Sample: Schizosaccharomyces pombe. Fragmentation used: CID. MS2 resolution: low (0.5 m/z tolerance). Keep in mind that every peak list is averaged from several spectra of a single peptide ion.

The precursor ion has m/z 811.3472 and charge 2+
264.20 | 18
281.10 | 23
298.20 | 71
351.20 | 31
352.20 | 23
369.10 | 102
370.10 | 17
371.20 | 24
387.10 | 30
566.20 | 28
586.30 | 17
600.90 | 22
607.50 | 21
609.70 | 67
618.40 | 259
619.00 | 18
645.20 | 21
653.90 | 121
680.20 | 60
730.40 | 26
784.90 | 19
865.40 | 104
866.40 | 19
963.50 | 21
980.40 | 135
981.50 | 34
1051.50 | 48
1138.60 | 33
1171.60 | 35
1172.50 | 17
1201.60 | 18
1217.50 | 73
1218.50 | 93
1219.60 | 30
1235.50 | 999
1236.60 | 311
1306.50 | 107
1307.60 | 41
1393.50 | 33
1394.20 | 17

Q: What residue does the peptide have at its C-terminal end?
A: Lysine (K)

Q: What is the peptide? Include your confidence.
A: NNSAPSADANNGNM(+15.99)TK, firm, 99%

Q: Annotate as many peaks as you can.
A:
- y12, 1235.50
- y12+i, 1236.60
- y12^2, 618.40
- y9, 980.40
- y13^2, 653.90
- y13, 1306.50
- y8, 865.40
- b4-18, 369.10
- y12-17, 1218.50
- y12-18, 1217.50
- b3-18, 298.20
- y6, 680.20
- y10, 1051.50
- y13+i, 1307.60
- y9+i, 981.50
- y14, 1393.50
- b4, 387.10
- y12-17+i, 1219.60
- y5, 566.20
- y8+i, 866.40

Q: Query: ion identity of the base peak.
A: m/z 1235.50: y12, the last 12 residues (PSADANNGNMTK), charge 1+.

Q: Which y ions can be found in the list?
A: y5, y6, y8, y9, y10, y12, y13 and y14.